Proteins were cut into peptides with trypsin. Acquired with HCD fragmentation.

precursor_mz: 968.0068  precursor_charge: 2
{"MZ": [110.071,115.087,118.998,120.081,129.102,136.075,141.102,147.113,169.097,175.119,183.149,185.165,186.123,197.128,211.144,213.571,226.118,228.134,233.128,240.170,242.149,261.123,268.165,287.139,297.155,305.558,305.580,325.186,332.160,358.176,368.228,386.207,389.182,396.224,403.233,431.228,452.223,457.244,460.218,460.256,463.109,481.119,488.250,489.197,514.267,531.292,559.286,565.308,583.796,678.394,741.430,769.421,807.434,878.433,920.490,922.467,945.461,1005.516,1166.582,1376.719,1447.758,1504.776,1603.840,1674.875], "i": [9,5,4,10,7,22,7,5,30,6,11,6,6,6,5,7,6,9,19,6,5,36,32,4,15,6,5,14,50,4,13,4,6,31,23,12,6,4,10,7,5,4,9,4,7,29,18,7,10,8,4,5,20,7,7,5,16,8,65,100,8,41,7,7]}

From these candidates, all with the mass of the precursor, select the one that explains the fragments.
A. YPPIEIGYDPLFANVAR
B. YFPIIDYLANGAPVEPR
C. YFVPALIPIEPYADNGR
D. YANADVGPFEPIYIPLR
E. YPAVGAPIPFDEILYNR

Answer: E (YPAVGAPIPFDEILYNR).

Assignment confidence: 0.99
Fragment ions: y11+ = 1376.72, y9+ = 1166.58, b3+ = 332.16, y13+ = 1504.78, b2+ = 261.12, int PAV = 268.17, int PAVGA = 396.22, int PA = 169.10, a6+ = 531.29, a4+ = 403.23, immonium Y = 136.08, y6+ = 807.43, a2+ = 233.13, b6+ = 559.29, int PAVG = 325.19, b4+ = 431.23, int PI-CO = 183.15, immonium F = 120.08, y9++ = 583.80, int AVG = 228.13, b5+ = 488.25, y12+ = 1447.76, y5+ = 678.39, y15+ = 1674.88, y4+ = 565.31, a5+ = 460.26, int PA-CO = 141.10, y14+ = 1603.84, y1+ = 175.12, y3+ = 452.22, int GAP = 226.12, b8+ = 769.42, int PI = 211.14, y7+ = 922.47, int PFDE = 489.20, a8+ = 741.43